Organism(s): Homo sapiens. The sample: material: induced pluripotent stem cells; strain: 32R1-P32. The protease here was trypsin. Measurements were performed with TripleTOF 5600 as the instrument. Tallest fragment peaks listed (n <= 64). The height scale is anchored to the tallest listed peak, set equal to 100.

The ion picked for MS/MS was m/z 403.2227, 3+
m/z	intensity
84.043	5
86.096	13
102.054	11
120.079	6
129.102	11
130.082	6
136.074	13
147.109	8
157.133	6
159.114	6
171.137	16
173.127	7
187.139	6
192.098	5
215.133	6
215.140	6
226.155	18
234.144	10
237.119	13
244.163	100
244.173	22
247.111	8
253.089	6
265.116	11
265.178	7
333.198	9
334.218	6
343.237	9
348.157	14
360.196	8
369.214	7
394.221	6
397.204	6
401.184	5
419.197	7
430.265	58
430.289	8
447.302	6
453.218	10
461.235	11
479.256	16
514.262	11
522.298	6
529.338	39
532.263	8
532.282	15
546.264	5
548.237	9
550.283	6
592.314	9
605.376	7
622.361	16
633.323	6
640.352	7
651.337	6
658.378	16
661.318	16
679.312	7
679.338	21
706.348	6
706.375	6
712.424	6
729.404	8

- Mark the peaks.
    244.163 y(2) +PK
  343.237 y(3) +V
  430.265 y(4) +S
  529.338 y(5) +V
  658.378 y(6) +E
  729.404 y(7) +A
  215.140 b(2) +LT
  479.256 b(4) +YT
  550.283 b(5) +A
  679.338 b(6) +E
  129.102 y(1)-H2O
  226.155 y(2)-H2O
  360.196 b(3)-H2O
  461.235 b(4)-H2O
  532.282 b(5)-H2O
  661.318 b(6)-H2O
  651.337 a(6)
  86.096 Imm-L/I
  102.054 Imm-E
  136.074 Imm-Y

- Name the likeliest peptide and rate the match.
  * LTYTAEVSVPK	very high, 99%

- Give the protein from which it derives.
  Leukotriene A-4 hydrolase (LTA4H, P09960), residues 155 to 165.

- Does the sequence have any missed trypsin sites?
  Zero missed sites.

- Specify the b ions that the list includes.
  b2, b4, b5 and b6.